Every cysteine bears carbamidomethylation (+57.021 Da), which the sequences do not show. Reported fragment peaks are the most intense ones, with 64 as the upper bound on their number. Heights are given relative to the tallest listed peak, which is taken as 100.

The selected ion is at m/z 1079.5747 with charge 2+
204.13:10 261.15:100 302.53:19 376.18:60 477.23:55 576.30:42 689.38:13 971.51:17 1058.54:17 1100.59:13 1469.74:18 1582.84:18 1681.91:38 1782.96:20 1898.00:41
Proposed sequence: TLRDSGLEVSPSQVIVTN[+0.9840]GGK [high, 90%]
Modifications: deamidation on N18
Formula: C91H156N26O34
Monoisotopic mass: 2157.1277 Da
Matched intensity: 96%
Bond coverage: 8 of 20
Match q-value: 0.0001
Assignments: 204.13 = y2; 261.15 = y3; 376.18 = y4; 477.23 = y5; 576.30 = y6; 689.38 = y7; 971.51 = b9; 1058.54 = b10; 1100.59 = y11; 1469.74 = b14; 1582.84 = b15; 1681.91 = b16; 1782.96 = b17; 1898.00 = b18

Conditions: The sample was sourced from Microbacterium sp. Sample details: strain: HG3. Protein digestion was performed with trypsin. The spectra were recorded on Q Exactive HF.